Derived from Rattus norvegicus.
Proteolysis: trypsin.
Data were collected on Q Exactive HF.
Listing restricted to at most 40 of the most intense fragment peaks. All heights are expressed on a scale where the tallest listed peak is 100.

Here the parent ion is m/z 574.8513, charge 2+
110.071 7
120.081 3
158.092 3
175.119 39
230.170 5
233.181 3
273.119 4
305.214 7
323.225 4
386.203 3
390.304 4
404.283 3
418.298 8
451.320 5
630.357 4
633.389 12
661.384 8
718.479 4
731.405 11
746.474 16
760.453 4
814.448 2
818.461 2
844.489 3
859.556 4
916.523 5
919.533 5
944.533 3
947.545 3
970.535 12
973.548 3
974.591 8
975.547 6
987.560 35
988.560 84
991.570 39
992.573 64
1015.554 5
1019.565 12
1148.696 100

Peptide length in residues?
Number of residues: 8.

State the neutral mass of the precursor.
It comes to 1147.688 Da, via (m/z − 1.00728) × 2.

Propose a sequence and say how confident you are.
(+304.21)-ITGGLLDR
Confidence: 0.99

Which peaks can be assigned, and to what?
* 158.092 = y1-NH3
* 175.119 = y1
* 273.119 = y2-NH3
* 305.214 = whole tag
* 386.203 = y3-NH3
* 390.304 = a1
* 418.298 = b1
* 630.357 = y6
* 633.389 = b4
* 718.479 = a5
* 731.405 = y7
* 746.474 = b5
* 859.556 = b6
* 974.591 = b7
* 1148.696 = p

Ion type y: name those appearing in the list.
y1, y6 and y7.

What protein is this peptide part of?
Ankyrin-3 (Ank3, O70511), residues 2464 to 2471; the same sequence is also encoded elsewhere (other genes: 1).

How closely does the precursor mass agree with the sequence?
Against the calculated m/z of 574.8516, the error is -0.4 ppm.